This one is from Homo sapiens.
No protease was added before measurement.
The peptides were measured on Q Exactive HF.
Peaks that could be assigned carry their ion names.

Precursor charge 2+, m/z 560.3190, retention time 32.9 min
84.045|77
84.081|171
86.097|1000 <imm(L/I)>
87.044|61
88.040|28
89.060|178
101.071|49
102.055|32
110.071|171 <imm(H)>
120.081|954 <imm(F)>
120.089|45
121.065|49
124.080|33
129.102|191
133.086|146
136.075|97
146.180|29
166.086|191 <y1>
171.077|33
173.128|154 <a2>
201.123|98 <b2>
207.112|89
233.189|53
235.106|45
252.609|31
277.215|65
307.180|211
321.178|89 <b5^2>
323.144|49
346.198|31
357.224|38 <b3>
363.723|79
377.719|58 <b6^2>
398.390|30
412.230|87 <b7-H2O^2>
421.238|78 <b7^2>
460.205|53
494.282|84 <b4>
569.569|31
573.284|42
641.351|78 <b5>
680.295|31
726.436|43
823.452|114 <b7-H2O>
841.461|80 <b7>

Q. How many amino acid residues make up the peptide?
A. It has 9 residues.

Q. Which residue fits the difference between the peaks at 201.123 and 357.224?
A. Measured gap 156.101 versus residue mass 156.101: a match to arginine (R).

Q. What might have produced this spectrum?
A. LSRHFLSIF (confidence 0.99)